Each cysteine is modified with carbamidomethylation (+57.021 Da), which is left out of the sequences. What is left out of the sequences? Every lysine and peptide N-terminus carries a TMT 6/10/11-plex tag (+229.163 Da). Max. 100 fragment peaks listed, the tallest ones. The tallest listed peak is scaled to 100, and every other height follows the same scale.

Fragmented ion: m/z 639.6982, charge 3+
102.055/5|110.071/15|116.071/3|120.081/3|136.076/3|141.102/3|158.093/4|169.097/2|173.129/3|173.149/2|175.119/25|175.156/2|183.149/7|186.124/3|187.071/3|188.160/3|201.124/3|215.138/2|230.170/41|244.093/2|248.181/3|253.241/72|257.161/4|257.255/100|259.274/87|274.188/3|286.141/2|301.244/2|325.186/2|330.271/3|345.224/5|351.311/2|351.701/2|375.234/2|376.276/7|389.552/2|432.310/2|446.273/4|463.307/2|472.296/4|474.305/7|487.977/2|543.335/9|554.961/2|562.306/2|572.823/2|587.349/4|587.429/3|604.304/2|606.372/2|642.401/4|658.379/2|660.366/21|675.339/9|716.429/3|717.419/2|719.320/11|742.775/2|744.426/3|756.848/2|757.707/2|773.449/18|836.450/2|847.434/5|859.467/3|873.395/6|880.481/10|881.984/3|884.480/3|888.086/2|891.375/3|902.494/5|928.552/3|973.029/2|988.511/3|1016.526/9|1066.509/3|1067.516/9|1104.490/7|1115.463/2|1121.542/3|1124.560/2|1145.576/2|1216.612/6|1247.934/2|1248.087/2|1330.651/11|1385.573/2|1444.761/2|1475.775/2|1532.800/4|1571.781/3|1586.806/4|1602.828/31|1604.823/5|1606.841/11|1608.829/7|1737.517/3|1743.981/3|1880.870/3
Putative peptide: KNAENELGEVTVR (0.99)
PTMs: only the fixed ones | Monoisotopic mass: 1916.0733 Da | Bonds covered: 11 of 12 | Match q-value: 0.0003 | Neutral mass: 1916.073 Da
Peak labels: {"230.17": "intact tag", "175.12": "y1", "660.37": "y6", "773.45": "y7", "1330.65": "y12", "1016.53": "y9", "474.31": "y4", "1216.61": "y11", "902.49": "y8", "102.06": "imm. E", "158.09": "y1-NH3", "257.16": "y2-NH3", "884.48": "y8-H2O", "587.43": "b1", "274.19": "y2", "1145.58": "y10", "375.23": "y3", "572.82": "b6++"}
Apparently also in the isolation window: VDCDPGMVHASGDGLR (3+), giving y3 345.22, y6 604.30, y7 675.34, b4 719.32, b6 873.40

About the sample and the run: Taxonomy: Mytilus galloprovincialis. The sample was digested using trypsin. The instrument in this experiment was LTQ Orbitrap Elite.